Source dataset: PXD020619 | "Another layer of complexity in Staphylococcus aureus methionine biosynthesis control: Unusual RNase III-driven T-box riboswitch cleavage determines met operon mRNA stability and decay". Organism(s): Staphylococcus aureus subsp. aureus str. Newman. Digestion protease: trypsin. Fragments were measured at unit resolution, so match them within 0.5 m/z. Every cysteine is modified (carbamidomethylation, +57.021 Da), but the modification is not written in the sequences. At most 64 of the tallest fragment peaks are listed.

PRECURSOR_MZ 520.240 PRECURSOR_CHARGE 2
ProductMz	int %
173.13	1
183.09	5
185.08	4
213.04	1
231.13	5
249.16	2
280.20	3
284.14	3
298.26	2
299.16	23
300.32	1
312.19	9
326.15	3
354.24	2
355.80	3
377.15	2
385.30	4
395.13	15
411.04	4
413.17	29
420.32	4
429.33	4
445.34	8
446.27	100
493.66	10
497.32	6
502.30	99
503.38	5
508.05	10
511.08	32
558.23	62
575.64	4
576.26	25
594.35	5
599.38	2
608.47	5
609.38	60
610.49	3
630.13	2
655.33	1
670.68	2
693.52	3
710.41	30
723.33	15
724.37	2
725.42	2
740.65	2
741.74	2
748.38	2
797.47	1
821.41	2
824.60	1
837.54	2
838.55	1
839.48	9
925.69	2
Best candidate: EAETYFNR[Label:13C(6)15N(4)] (0.99)
Chemical formula: C39[13C]6H64N8[15N]4O16
Matched intensity: 57%
Backbone bonds with an ion: 6 of 7
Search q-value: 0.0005
From protein: Uncharacterized protein (NWMN_1739, A0A0H3KDJ8)
Residues: 138-145
Taxon: Staphylococcus aureus
Peak annotations:
* 185.08 = y1+
* 299.16 = y2+
* 446.27 = y3+
* 609.38 = y4+
* 710.41 = y5+
* 355.80 = y5++
* 839.48 = y6+
* 420.32 = y6++
* 594.35 = b5+
* 429.33 = y3-NH3+
* 183.09 = b2-H2O+
* 312.19 = b3-H2O+
* 413.17 = b4-H2O+
* 576.26 = b5-H2O+
* 723.33 = b6-H2O+
* 837.54 = b7-H2O+
* 511.08 = prec-H2O++
* 610.49 = y4+ isotope
* 724.37 = b6-H2O+ isotope
* 838.55 = b7-H2O+ isotope